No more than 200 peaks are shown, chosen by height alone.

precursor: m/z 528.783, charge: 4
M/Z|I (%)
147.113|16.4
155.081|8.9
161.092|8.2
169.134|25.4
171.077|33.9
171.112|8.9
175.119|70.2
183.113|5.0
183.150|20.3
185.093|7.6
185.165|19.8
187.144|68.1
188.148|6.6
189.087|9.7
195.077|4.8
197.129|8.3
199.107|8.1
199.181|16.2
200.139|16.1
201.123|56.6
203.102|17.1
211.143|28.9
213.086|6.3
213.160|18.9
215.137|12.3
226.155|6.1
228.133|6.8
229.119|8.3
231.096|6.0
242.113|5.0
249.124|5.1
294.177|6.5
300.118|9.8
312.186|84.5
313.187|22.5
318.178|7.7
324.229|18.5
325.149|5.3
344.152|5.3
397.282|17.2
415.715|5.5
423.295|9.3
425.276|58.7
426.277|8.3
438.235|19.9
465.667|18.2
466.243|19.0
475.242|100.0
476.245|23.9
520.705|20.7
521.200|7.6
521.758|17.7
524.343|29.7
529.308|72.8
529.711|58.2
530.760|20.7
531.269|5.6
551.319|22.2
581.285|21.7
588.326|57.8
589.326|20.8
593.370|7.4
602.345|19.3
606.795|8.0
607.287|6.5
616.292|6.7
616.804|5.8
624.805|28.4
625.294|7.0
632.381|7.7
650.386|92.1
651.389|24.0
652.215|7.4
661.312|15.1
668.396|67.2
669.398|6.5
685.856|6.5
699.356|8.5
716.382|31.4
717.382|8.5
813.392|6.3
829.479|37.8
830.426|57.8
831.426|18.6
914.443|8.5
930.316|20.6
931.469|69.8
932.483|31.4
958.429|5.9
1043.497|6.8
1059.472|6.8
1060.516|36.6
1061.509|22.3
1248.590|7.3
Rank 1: TPLIVSGPVSTETNQLYHR
Probability: 98%
Modified residues: none
Elemental formula: C93H150N26O30
Monoisotopic mass: 2111.1011 Da
Cleavages seen: 13 of 18
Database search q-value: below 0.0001
Order taken from the database: T1-P2, S6-G7, P8-V9, Y17-H18
Interpreted peaks:
175.119 → y1
475.242 → y3
588.326 → y4
716.382 → y5
830.426 → y6
415.715 → y6(2+)
931.469 → y7
466.243 → y7(2+)
1060.516 → y8
530.760 → y8(2+)
581.285 → y9(2+)
1248.590 → y10
624.805 → y10(2+)
199.107 → b2
425.276 → b4
524.343 → b5
668.396 → b7
699.356 → y5-NH3
813.392 → y6-NH3
914.443 → y7-NH3
1043.497 → y8-NH3
521.758 → y8-H2O(2+)
616.292 → y10-NH3(2+)
294.177 → b3-H2O
593.370 → b6-H2O
650.386 → b7-H2O
171.112 → a2
397.282 → a4
155.081 → internal GP
161.092 → internal ST-CO
169.134 → internal PV-CO
171.077 → internal ST-H2O
183.150 → internal PL-CO
185.165 → internal IV-CO
189.087 → internal ST
197.129 → internal PV
203.102 → internal TE-CO
211.143 → internal PL
213.086 → internal TE-H2O
213.160 → internal IV
231.096 → internal TE
242.113 → internal SGP
324.229 → internal PLI
423.295 → internal PLIV
426.277 → b4 M+1
476.245 → y3 M+1
589.326 → y4 M+1
651.389 → b7-H2O M+1
669.398 → b7 M+1
717.382 → y5 M+1
831.426 → y6 M+1

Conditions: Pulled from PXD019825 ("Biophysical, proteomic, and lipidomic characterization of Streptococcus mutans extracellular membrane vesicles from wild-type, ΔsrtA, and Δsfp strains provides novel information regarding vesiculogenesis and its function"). The sample derives from Streptococcus mutans serotype C. Conditions of this sample: material: cytoplasmic membrane; medium: Terleckyj defined medium; genotype: srtA deletion. The digesting enzyme was trypsin. Which instrument? Q Exactive HF.